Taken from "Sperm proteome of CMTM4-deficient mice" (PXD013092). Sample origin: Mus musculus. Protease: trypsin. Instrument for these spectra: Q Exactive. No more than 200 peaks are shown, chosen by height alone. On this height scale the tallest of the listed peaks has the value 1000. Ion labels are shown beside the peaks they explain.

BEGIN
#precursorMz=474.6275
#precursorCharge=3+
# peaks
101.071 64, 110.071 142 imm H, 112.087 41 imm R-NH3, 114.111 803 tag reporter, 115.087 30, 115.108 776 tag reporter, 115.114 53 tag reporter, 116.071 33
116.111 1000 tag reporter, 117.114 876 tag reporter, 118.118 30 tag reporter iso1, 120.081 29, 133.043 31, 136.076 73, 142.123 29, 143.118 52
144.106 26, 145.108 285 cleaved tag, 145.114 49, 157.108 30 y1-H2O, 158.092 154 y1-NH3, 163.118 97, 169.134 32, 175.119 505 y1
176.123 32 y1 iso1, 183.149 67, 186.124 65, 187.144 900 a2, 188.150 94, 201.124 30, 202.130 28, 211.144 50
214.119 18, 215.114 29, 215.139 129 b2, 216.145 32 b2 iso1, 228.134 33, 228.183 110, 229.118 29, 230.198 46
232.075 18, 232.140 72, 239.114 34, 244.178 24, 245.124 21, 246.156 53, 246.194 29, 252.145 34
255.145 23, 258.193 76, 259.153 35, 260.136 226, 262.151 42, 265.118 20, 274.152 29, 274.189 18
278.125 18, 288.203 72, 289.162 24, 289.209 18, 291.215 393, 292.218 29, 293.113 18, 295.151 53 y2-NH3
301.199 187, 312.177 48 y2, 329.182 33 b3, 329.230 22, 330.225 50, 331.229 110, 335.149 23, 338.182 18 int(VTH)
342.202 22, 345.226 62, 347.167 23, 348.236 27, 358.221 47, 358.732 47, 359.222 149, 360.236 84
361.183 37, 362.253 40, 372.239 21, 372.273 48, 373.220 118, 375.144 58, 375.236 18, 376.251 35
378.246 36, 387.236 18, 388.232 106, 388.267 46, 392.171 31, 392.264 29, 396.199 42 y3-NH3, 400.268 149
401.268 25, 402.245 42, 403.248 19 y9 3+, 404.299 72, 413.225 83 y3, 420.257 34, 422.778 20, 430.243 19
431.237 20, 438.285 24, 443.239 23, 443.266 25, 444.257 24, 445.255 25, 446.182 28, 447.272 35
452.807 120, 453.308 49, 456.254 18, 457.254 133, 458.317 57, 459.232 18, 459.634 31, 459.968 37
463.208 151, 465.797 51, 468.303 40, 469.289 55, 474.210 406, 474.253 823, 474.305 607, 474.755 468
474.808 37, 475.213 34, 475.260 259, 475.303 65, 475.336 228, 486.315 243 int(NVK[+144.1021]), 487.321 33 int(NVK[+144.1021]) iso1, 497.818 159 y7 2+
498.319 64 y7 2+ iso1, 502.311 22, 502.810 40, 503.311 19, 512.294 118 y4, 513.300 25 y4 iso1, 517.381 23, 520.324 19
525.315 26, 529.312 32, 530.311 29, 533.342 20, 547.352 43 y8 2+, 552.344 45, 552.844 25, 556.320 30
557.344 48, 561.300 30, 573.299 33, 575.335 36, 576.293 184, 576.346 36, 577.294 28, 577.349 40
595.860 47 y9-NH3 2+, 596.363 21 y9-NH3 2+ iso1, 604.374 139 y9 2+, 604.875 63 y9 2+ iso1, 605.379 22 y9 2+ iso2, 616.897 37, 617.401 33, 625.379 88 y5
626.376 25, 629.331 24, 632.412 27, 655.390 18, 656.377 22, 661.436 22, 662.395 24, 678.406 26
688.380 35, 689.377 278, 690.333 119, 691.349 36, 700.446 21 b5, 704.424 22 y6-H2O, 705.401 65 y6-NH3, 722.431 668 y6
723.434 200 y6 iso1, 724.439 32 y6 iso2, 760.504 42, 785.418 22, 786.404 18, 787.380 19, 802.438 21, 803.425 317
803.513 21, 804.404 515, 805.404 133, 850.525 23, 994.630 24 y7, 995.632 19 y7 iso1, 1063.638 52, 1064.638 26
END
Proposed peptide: TLNVK[+144.1021]PLVTHR
Certainty: 99%
Modified residues: an iTRAQ 4-plex tag on K5; Molecular formula: C61[13C]3H112N19[15N]O16; Calculated monoisotopic mass: 1420.8636 Da; Mass error: -2.1 ppm; Order not fixed by the main ion series: T1-L2